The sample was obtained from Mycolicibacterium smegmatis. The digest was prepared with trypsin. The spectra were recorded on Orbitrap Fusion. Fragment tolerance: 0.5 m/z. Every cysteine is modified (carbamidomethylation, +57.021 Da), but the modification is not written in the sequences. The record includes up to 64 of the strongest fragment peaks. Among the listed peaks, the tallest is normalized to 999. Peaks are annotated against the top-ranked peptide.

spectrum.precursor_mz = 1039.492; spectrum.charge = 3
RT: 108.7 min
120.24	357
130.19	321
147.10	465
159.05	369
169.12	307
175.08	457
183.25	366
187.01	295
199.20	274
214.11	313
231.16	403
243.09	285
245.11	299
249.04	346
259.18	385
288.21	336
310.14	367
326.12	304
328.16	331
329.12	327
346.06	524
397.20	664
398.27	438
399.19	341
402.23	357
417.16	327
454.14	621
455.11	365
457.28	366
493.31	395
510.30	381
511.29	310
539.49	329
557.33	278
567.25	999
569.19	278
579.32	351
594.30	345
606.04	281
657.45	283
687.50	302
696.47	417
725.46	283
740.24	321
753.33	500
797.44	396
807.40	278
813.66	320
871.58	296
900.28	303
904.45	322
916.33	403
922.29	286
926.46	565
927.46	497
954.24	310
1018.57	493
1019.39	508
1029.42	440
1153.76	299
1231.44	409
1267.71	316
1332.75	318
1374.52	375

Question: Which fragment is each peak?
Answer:
147.10  y1
310.14  y2
397.20  y3
199.20  y3(2+)
510.30  y4
696.47  y5
797.44  y6
926.46  y7
1267.71  y10
243.09  b2
753.33  b6
916.33  b7
1029.42  b8
687.50  b12(2+)
871.58  y22-18(3+)
120.24  F immonium
159.05  W immonium

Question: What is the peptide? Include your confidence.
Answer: LEEDHEYLTEGGVFTEDLIETWISYK (prob. 99%)

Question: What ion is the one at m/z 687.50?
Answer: At m/z 687.50 the ion is b12(2+), which denotes the first 12 residues (LEEDHEYLTEGG), charge 2+.

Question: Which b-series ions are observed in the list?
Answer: b2, b6, b7, b8 and b12.

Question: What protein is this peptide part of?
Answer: Glutamine synthetase (glnA, A0R079), residues 430 to 455.